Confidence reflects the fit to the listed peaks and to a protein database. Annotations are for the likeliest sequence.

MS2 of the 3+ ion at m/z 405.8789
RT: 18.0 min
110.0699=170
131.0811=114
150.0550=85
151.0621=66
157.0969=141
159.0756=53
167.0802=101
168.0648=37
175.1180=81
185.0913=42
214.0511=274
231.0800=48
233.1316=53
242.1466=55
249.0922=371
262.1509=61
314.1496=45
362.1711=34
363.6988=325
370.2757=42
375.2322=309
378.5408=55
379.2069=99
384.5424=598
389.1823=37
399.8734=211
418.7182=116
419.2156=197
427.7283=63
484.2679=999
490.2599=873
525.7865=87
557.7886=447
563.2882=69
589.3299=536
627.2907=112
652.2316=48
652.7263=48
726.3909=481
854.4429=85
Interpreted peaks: 175.12 y1+ +R; 262.15 y2+ +S; 375.23 y3+ +L; 490.26 y4+ +D; 589.33 y5+ +V; 726.39 y6+ +H; 363.70 y6++; 854.44 y7+ +Q; 427.73 y7++; 484.27 y8++ +I; 557.79 y9++ +M(ox); 249.09 b2+ +TM(ox); 362.17 b3+ +I; 627.29 b5+ +QH; 314.15 b5++; 418.72 y7-H2O++; 419.22 y7-NH3++; 525.79 y9-CH4SO++; 185.09 b2-CH4SO+; 231.08 b2-H2O+; 384.54 prec-CH4SO+++; 399.87 prec-H2O+++; 379.21 internal-IQH; 389.18 internal-M(ox)IQ; 110.07 imm. H
Possible identities: {"TM(ox)IQHVDLSR": "secure, 99%"}
Modified residues: oxidation on M2 | Calculated mass: 1214.6078 Da | Observed mass: 1214.615 Da

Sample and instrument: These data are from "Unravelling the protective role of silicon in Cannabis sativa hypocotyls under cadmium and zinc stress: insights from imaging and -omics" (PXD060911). Sample species: Cannabis sativa. About 50 mg hypocotyl lysed (PreOmics iST), homogenized, sequentially extracted into 3 cell wall protein fractions, Bradford quantified, 50 µg digested (iST); nanoLC (Eksigent NanoLC-425) coupled to TripleTOF 6600+. Recorded for this sample: material: hypocotyl; treatment: cadmium + silicon. Protein digestion was performed with trypsin. The instrument in this experiment was TripleTOF 6600; ions were fragmented by CID.